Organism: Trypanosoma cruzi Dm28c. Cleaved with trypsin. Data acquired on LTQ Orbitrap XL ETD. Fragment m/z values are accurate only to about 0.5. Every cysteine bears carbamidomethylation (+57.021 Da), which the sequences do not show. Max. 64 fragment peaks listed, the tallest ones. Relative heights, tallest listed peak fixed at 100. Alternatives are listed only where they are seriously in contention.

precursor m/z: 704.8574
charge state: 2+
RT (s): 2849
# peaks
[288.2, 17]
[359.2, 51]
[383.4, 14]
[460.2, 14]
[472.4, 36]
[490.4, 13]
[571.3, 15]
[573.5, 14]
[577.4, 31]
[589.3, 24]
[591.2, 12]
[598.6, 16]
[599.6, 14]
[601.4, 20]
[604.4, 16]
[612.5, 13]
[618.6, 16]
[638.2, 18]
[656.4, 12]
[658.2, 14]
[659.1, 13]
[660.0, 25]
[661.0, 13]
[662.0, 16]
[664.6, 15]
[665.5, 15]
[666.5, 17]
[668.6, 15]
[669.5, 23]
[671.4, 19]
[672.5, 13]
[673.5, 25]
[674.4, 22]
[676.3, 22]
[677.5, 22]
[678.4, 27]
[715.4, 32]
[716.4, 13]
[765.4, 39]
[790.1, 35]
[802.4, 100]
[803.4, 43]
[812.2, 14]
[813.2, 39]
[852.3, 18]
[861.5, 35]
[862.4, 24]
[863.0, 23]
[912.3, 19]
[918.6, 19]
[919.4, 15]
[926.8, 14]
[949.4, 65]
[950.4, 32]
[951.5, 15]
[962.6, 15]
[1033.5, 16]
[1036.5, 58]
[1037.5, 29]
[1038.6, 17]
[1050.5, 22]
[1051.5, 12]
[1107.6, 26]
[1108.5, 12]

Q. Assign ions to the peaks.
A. 802.4 is y7, 949.4 is y8, 1036.5 is y9, 359.2 is y3, 803.4 is y7 isotope, 472.4 is y4, 950.4 is y8 isotope, 715.4 is y6, 1037.5 is y9 isotope, 1107.6 is y10, 589.3 is b6-H2O, 669.5 is y12 2+, 1050.5 is b10, 676.3 is b7-H2O, 601.4 is y5, 288.2 is y2, 460.2 is b5, 716.4 is y6 isotope, 1051.5 is b10 isotope, 1108.5 is y10 isotope

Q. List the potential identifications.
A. ATEASFSNEIALR
Confidence: 0.99
Also possible: none close

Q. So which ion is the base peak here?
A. The m/z 802.4 peak is y7, meaning the last 7 residues (SNEIALR), charge 1+.

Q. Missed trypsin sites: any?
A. It has none.

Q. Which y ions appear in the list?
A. y2, y3, y4, y5, y6, y7, y8, y9, y10 and y12.